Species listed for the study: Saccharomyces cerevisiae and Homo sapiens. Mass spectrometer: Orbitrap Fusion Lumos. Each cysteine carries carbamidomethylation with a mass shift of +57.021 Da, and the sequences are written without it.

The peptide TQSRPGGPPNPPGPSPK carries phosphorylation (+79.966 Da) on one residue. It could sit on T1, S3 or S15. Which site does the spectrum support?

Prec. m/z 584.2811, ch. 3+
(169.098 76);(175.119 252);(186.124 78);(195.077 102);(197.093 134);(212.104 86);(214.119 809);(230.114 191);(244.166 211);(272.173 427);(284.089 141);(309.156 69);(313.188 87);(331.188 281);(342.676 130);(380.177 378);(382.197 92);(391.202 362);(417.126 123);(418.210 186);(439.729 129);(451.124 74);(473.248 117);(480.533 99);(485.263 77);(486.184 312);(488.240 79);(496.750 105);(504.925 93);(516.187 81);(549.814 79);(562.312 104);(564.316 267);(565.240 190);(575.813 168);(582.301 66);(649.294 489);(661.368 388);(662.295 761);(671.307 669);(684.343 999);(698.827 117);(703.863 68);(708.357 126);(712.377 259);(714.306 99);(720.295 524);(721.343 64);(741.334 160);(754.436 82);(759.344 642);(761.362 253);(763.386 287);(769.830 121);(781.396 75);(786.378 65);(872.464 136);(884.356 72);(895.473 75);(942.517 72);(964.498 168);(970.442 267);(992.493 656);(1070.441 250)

S15 is the modified position, so the peptide reads TQSRPGGPPNPPGPS[Phospho]PK. The fragment evidence, b7 at 684.343, y7 at 759.344 and b10 at 992.493, agrees with S15 but not with S3. The fragment evidence, b7 at 684.343, y7 at 759.344 and b10 at 992.493, agrees with S15 but not with T1.

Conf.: 99%
Peak annotations: 244.166 = y2; 565.240 = y5; 662.295 = y6; 759.344 = y7; 380.177 = y7^2; 970.442 = y9; 761.362 = y15^2; 230.114 = b2; 473.248 = b4; 684.343 = b7; 342.676 = b7^2; 781.396 = b8; 391.202 = b8^2; 439.729 = b9^2; 992.493 = b10; 496.750 = b10^2; 313.188 = y3-98; 564.316 = y6-98; 661.368 = y7-98; 741.334 = y7-18; 331.188 = y7-98^2; 872.464 = y9-98; 485.263 = y10-98^2; 712.377 = y15-98^2; 212.104 = b2-18; 763.386 = b8-18; 382.197 = b8-18^2; 488.240 = b10-17^2; 964.498 = a10; 309.156 = int(PPN); 516.187 = int(PPGPS[Phospho])